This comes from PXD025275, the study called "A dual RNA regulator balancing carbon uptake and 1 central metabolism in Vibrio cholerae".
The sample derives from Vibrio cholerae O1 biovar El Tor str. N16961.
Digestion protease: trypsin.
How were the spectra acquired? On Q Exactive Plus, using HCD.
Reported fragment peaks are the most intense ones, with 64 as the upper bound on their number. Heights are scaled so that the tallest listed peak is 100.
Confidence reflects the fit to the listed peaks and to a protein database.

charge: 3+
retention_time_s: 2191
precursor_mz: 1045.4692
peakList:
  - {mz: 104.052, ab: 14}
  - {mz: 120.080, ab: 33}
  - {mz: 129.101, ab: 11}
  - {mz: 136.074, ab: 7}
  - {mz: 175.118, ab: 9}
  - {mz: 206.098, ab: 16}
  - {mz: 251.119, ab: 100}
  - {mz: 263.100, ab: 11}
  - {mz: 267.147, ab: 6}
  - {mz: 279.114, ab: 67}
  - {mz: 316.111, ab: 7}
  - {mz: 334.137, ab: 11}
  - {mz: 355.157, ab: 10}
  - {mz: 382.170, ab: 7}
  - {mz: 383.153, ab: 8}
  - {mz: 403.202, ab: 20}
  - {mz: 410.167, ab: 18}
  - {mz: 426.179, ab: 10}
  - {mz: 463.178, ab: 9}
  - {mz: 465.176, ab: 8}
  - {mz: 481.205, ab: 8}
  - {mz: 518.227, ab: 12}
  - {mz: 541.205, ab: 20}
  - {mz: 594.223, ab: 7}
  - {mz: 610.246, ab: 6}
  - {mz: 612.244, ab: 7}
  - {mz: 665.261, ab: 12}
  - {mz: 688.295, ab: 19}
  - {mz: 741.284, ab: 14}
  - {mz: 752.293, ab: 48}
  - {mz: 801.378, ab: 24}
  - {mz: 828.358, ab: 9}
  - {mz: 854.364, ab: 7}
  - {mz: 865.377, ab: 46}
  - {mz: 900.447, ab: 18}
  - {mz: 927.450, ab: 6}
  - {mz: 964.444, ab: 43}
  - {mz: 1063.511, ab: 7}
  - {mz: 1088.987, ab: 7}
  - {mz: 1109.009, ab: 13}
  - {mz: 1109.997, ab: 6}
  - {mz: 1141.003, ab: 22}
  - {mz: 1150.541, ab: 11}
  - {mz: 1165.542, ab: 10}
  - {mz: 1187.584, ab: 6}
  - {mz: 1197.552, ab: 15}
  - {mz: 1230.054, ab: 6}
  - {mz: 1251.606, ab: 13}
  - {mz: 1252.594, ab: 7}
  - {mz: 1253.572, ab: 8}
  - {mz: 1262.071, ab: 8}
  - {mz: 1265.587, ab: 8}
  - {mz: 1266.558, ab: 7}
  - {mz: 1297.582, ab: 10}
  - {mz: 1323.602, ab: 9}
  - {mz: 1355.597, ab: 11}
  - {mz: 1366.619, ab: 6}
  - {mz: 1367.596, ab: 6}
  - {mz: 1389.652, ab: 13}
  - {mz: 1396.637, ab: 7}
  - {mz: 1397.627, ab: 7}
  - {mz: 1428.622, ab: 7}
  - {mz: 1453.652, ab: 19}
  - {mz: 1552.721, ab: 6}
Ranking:
* MFFDAELSQM[Oxidation]QTHVSDTSVVLSM[Oxidation]DNNR, firm, 99%
Formula: C130H204N36O48S3; Calculated mass: 3133.3791 Da; Matched intensity: 80%; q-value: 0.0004; Protein: Keratin, type II cytoskeletal 5 (KRT5, P13647); Residues: 305-331; Order taken from the database: M1-F2, S8-H13, D16-T17
Interpreted peaks: 104.052 Imm-M, 120.080 Imm-F, 175.118 y1, 251.119 a2, 263.100 int FD, 279.114 b2, 316.111 int DAE, 334.137 int FDA, 403.202 y3, 410.167 int FFD, 426.179 b3, 463.178 int FDAE, 481.205 int FFDA, 518.227 y4, 541.205 b4, 612.244 b5, 665.261 y5, 688.295 y6-CH4SO, 741.284 b6, 752.293 y6, 801.378 y7-CH4SO, 854.364 b7, 865.377 y7, 900.447 y8-CH4SO, 964.444 y8, 1063.511 y9, 1109.009 y20-CH4SO 2+, 1141.003 y20 2+, 1150.541 y10, 1165.542 y21-CH4SO 2+, 1187.584 y11-CH4SO, 1197.552 y21 2+, 1262.071 y22 2+, 1265.587 y23-CH4SO 2+, 1297.582 y23 2+, 1366.619 y12, 1389.652 y13-CH4SO, 1396.637 y25-CH4SO 2+, 1428.622 y25 2+, 1453.652 y13, 1552.721 y14